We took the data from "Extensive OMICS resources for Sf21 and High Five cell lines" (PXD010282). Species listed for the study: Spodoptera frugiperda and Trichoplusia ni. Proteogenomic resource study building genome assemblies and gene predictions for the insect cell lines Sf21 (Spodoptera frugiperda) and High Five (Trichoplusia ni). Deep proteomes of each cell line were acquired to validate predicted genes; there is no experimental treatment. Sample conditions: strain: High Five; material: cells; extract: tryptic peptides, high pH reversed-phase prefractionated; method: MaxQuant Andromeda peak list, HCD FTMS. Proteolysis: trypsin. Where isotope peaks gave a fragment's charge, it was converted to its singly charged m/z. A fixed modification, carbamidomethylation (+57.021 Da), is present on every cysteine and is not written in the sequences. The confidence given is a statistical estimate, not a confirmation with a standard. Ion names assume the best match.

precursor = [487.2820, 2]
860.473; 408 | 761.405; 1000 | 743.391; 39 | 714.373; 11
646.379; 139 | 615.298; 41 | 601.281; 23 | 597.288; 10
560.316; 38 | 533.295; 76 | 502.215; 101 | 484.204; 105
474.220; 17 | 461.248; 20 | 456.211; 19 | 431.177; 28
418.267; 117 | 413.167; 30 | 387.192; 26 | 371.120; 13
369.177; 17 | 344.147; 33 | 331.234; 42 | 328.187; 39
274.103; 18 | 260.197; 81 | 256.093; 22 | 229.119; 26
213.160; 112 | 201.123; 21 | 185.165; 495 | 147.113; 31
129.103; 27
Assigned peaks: {"147.113": "y1 +K", "260.197": "y2 +L", "331.234": "y3 +A", "418.267": "y4 +S", "533.295": "y5 +D", "646.379": "y6 +L", "761.405": "y7 +D", "860.473": "y8 +V", "213.160": "b2 +IV", "328.187": "b3 +D", "714.373": "b7", "129.103": "y1-H2O", "201.123": "y4-NH3²⁺", "743.391": "y7-H2O", "185.165": "a2", "229.119": "int(DL)", "256.093": "int(DSA-H2O)", "274.103": "int(DSA)", "344.147": "int(DLD)", "431.177": "int(DLDS)"}
Best candidate: IVDLDSALK, probability 99%
Modified residues: none; Molecular formula: C43H76N10O15; Calculated monoisotopic mass: 972.5492 Da; Intensity explained: 86%; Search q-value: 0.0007; Protein match: 28S ribosomal protein S11, mitochondrial (LOC113496670, A0A7E5VTU0); Position in protein: 48-56; Taxon: Trichoplusia ni